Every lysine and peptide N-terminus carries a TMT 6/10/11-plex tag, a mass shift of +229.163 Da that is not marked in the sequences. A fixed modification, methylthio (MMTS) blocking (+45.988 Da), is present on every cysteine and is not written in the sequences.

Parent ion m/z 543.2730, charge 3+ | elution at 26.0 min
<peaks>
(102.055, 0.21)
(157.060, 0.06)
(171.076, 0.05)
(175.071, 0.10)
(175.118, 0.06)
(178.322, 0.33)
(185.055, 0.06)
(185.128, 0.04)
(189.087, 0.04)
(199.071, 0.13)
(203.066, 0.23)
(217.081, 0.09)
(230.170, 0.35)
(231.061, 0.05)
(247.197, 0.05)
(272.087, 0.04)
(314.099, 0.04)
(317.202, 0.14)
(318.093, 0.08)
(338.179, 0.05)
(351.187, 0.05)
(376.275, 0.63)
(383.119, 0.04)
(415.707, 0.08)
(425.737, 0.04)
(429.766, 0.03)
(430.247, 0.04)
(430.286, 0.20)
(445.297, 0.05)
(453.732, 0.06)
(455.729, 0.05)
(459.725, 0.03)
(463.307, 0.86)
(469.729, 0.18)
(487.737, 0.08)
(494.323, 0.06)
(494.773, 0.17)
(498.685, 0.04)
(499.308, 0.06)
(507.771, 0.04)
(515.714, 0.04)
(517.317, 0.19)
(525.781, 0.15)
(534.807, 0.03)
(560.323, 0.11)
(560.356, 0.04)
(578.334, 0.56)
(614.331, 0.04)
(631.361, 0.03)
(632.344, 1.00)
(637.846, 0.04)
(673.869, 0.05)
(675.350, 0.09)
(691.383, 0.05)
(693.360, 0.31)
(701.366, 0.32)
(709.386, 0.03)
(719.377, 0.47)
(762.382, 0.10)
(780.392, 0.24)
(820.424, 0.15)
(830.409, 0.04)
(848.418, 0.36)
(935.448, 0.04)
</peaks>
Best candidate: SLSDSESDDSK - very high, 99%
Modifications: only the fixed ones
Mass error: -1.1 ppm
Matched intensity: 78%
Bonds covered: 10 of 10
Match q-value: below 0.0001
Source protein: Chromobox protein homolog 3 (Cbx3, P23198)
Protein's organism: Mus musculus
Neutral mass: 1626.797 Da
Fragment matches:
* 632.34 = b4
* 463.31 = y2
* 376.28 = y1
* 578.33 = y3
* 719.38 = b5
* 848.42 = b6
* 230.17 = intact tag
* 701.37 = b5-H2O
* 693.36 = y4
* 780.39 = y5
* 203.07 = internal SD
* 102.06 = imm E
* 430.29 = b2
* 517.32 = b3
* 820.42 = a6
* 317.20 = b1
* 199.07 = internal SE-H2O
* 560.32 = y3-H2O
* 175.07 = internal SD-CO
* 762.38 = y5-H2O
* 675.35 = y4-H2O
* 217.08 = internal SE
* 318.09 = internal SDD
* 185.06 = internal SD-H2O
* 499.31 = b3-H2O
* 445.30 = y2-H2O
* 338.18 = y4-H2O++
* 691.38 = a5
* 231.06 = internal DD
* 830.41 = b6-H2O
* 614.33 = b4-H2O
* 189.09 = internal SE-CO
* 935.45 = b7

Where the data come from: Sample origin: Mus musculus. Sample details: strain: C57BL/6J; material: quadriceps muscle; extract: TiO2 phosphopeptide enrichment (acetyl-lysine flow-through); sex: female; mixed groups: young, aged, aged + Corylin, pooled reference. For digestion, trypsin was used. Instrument = Orbitrap Fusion Lumos.